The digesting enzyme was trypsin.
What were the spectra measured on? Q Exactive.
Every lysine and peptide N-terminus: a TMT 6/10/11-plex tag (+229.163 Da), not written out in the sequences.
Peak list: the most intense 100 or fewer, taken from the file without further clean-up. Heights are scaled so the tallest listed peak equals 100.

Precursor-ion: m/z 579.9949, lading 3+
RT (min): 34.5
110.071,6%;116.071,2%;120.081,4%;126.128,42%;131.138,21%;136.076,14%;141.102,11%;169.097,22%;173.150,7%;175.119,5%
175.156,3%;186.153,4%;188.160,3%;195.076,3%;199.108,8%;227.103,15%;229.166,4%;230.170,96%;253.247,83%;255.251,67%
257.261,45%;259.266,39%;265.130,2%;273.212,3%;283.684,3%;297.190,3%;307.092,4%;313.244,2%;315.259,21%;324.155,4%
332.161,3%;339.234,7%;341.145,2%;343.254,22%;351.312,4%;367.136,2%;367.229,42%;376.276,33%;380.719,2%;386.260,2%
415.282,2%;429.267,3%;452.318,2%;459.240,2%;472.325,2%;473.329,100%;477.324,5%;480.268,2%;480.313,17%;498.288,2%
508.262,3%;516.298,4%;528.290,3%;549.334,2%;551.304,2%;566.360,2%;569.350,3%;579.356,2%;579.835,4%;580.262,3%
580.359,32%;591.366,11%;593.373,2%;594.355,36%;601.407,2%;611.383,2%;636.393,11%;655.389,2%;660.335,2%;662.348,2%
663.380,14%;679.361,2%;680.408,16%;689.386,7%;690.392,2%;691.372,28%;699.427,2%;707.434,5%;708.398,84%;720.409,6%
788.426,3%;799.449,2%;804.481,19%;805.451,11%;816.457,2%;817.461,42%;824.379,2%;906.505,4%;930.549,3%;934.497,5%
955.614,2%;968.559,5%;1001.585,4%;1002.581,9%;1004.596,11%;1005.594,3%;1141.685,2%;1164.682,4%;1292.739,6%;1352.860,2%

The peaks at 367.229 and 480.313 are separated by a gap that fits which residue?
Subtraction gives 113.084, which matches the residue mass of leucine or isoleucine (L/I) (113.084).

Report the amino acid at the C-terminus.
Residue: lysine (K).

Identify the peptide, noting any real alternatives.
HLNNPEPAYPK (99%)

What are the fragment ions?
110.07 immonium H, 126.13 reporter, 131.14 reporter, 136.08 immonium Y, 230.17 cleaved tag, 324.16 int(PEP), 332.16 int(PAY), 339.23 a1, 341.15 int(NPE), 367.23 b1, 376.28 y1, 452.32 a2, 459.24 b6-NH3++, 473.33 y2, 480.31 b2, 566.36 a3, 594.36 b3, 636.39 y3, 680.41 a4, 691.37 b4-NH3, 707.43 y4, 708.40 b4, 788.43 b5-NH3, 804.48 y5, 805.45 b5, 906.51 a6, 934.50 b6

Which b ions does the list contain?
b1, b2, b3, b4, b5 and b6.

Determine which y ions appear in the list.
y1, y2, y3, y4 and y5.

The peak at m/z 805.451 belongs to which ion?
m/z 805.451 is identified as b5, representing the first 5 residues (HLNNP), charge 1+.

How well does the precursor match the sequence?
Expected m/z 579.9945; deviation +0.8 ppm.